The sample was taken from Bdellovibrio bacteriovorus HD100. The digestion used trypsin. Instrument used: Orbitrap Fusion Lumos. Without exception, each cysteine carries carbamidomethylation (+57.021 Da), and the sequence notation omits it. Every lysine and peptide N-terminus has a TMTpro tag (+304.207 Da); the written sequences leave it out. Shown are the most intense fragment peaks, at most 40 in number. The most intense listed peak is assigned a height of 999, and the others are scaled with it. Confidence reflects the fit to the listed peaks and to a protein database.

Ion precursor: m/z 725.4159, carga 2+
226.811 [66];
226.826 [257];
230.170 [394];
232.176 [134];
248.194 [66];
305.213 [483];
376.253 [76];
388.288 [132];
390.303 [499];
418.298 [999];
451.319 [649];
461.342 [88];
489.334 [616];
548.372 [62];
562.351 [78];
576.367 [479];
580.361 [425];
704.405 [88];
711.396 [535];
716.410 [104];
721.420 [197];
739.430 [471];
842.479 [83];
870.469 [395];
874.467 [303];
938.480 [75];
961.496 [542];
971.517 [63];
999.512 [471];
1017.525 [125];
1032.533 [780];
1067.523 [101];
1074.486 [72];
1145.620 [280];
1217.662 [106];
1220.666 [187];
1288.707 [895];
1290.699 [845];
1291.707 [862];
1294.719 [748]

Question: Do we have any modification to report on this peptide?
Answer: No.

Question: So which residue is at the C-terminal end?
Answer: That is lysine (K).

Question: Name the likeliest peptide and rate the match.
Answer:
  LASYMEK (almost certain, 99%)

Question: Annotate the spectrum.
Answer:
451.319 y1
580.361 y2
711.396 y3
874.467 y4
961.496 y5
1032.533 y6
418.298 b1
489.334 b2
576.367 b3
739.430 b4
870.469 b5
999.512 b6
562.351 y2-H2O
721.420 b4-H2O
390.303 a1
461.342 a2
548.372 a3
842.479 a5
971.517 a6
716.410 precursor-H2O^2
305.213 whole tag